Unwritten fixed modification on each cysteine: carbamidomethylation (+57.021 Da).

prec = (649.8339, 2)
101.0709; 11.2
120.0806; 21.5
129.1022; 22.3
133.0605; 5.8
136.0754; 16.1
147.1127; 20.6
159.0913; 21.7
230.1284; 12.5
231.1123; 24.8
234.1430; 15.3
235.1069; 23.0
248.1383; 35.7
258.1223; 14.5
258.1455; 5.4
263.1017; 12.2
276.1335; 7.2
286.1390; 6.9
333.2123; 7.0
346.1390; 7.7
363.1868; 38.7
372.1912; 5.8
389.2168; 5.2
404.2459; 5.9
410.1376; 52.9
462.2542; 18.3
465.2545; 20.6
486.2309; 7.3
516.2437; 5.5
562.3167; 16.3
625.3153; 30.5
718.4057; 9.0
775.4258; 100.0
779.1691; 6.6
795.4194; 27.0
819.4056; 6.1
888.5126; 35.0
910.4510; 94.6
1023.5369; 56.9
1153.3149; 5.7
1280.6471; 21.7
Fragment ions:
y1 147.11
y3 363.19
y4 462.25
y5 625.32
y7 795.42
y8 910.45
y9 1023.54
b2 276.13
b3 389.22
y1-H2O 129.10
y2-H2O 258.15
b2-H2O 258.12
b3-NH3 372.19
b4-H2O 486.23
b7-H2O 819.41
a1 101.07
a2 248.14
internal-LDG 286.14
Imm-F 120.08
Imm-Y 136.08
Proposed peptide: QFLDGIYVSEK
Confidence in the match: 0.99
Modifications: none; Elemental formula: C60H91N13O19; Calculated mass: 1297.6554 Da; Error: -1.7 ppm; Intensity explained: 52%; Backbone bonds with an ion: 7 of 10; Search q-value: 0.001; Precursor neutral mass: 1297.653 Da; Residues whose order the peaks leave open: Q1-F2, G5-I6, S9-E10

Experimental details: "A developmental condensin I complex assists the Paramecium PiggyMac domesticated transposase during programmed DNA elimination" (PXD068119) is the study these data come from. Material from Paramecium tetraurelia was analysed. Peptides were generated by digestion with trypsin. Note that the instrument was timsTOF Pro 2.